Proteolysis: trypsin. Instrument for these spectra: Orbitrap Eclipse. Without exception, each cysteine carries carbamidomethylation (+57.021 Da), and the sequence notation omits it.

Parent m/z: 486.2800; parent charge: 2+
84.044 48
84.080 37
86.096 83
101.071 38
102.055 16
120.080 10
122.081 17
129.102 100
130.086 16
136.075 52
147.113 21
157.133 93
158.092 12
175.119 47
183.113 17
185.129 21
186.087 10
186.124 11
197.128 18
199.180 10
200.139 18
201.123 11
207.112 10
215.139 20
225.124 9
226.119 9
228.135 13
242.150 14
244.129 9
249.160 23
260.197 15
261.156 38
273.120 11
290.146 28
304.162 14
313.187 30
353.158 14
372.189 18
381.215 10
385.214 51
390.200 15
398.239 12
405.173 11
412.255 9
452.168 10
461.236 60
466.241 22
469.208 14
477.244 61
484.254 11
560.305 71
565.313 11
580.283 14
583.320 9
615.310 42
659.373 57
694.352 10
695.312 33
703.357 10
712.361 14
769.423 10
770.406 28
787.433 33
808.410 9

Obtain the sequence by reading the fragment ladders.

The uncharged mass of the precursor at m/z 486.2800 (2+) is 970.545 Da.

y series read C-terminus first; origin at water plus a proton (19.018):
y1 147.113: +128.095 = K
y2 261.156: +114.043 = N
y3 390.200: +129.044 = E
y4 461.236: +71.036 = A
y5 560.305: +99.069 = V
y6 659.373: +99.068 = V
y7 787.433: +128.060 = Q
Step from the final y ion to the whole peptide (MH+): 184.12 = maybe A + L/I; order not shown

Reading the b ions from the N-terminus, with a proton (1.007) as the start:
b2 185.129: +184.122 = maybe A + L/I; order not shown
b3 313.187: +128.058 = Q
b4 412.255: +99.068 = V

Combined: {184.122}QVVAENK. These steps give only the mass of each gap.

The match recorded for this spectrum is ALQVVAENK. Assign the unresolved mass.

Gap 184.122 -> AL (184.121)
Peptide mass: 970.545 Da (calculated).

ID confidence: 99%
Explained peaks:
- 147.113: y1
- 261.156: y2
- 390.200: y3
- 461.236: y4
- 560.305: y5
- 659.373: y6
- 787.433: y7
- 185.129: b2
- 313.187: b3
- 412.255: b4
- 129.102: y1-H2O
- 130.086: y1-NH3
- 244.129: y2-NH3
- 372.189: y3-H2O
- 769.423: y7-H2O
- 770.406: y7-NH3
- 385.214: y7-H2O++
- 157.133: a2
- 200.139: internal-QV-CO
- 228.135: internal-QV
- 242.150: internal-LQ
- 398.239: internal-QVVA
- 84.044: Imm-E-H2O
- 84.080: Imm-K-NH3
- 86.096: Imm-L/I
- 101.071: Imm-Q
- 102.055: Imm-E